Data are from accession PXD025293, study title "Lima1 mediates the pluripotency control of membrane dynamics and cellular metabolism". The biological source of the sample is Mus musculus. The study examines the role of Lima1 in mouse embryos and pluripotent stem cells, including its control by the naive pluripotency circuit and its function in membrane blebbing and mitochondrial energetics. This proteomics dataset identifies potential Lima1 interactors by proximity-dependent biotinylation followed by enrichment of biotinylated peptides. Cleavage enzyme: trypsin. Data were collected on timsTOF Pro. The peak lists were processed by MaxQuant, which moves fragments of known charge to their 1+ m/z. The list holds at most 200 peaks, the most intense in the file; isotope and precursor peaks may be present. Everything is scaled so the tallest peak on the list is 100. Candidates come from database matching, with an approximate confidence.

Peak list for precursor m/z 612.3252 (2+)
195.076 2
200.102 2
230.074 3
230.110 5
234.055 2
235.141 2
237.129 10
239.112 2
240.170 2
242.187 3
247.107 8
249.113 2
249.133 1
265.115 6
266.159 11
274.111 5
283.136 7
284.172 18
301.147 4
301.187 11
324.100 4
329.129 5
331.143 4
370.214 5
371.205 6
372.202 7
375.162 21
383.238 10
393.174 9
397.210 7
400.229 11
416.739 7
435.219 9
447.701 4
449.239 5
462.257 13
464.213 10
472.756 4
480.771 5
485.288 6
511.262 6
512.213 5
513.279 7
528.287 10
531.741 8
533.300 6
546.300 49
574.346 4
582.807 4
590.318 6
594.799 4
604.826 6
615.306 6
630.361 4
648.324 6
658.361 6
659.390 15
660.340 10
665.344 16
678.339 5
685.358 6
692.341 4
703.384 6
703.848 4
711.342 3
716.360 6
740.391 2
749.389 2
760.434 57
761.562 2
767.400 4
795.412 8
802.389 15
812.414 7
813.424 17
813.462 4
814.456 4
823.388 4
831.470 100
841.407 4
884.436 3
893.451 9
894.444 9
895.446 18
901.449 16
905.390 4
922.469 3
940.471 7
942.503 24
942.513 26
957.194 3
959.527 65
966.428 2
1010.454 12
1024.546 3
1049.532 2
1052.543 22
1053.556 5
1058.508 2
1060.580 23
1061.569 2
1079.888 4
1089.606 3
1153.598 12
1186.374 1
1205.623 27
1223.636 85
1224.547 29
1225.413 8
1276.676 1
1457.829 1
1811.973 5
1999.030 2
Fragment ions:
mz,ion
284.172,y2
383.238,y3
546.300,y4
659.390,y5
760.434,y6
831.470,y7
959.527,y8
1060.580,y9
265.115,b2
393.174,b3
464.213,b4
678.339,b6
841.407,b7
940.471,b8
266.159,y2-H2O
528.287,y4-H2O
372.202,y6-NH3++
813.462,y7-H2O
814.456,y7-NH3
942.503,y8-NH3
247.107,b2-H2O
375.162,b3-H2O
660.340,b6-H2O
823.388,b7-H2O
922.469,b8-H2O
1223.636,p
200.102,internal QA
283.136,internal TQA-H2O
301.147,internal TQA
449.239,internal ATIY
513.279,internal IYVH
Match: YTQATIYVHK 0.99
Molecular formula: C57H86N14O16
Calculated monoisotopic mass: 1222.6346 Da
Mass error: +1.0 ppm
Explained intensity: 52%
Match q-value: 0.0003
Protein: Ubiquitin carboxyl-terminal hydrolase 48 (Usp48, Q3V0C5)
Organism: Mus musculus
Observed mass: 1222.636 Da
Peptide ends: one end was not made by the enzyme